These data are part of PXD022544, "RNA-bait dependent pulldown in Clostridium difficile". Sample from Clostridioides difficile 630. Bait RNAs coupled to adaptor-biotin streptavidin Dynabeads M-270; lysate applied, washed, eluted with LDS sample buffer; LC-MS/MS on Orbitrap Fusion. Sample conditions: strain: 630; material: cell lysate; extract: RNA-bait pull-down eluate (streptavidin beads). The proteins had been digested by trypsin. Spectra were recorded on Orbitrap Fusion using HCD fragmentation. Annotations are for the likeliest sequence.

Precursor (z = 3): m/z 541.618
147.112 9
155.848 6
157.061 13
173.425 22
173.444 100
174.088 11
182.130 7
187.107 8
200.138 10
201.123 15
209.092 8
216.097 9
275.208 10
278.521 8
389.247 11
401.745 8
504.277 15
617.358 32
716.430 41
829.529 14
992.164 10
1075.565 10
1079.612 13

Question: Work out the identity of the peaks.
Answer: 147.112 = y1; 174.088 = a2; 275.208 = y2; 389.247 = y3; 504.277 = y4; 617.358 = y5; 716.430 = y6; 829.529 = y7; 1079.612 = y9

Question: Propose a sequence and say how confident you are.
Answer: NSQDVSYIVLDNKK
Posterior probability: 0.99

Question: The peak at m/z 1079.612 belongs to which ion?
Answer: m/z 1079.612 = y9; the last 9 residues (SYIVLDNKK), charge 1+.

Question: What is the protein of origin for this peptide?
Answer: 4fe-4s binding domain protein (CD630_31230, Q184W0), residues 121 to 134.

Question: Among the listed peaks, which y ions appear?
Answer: y1, y2, y3, y4, y5, y6, y7 and y9.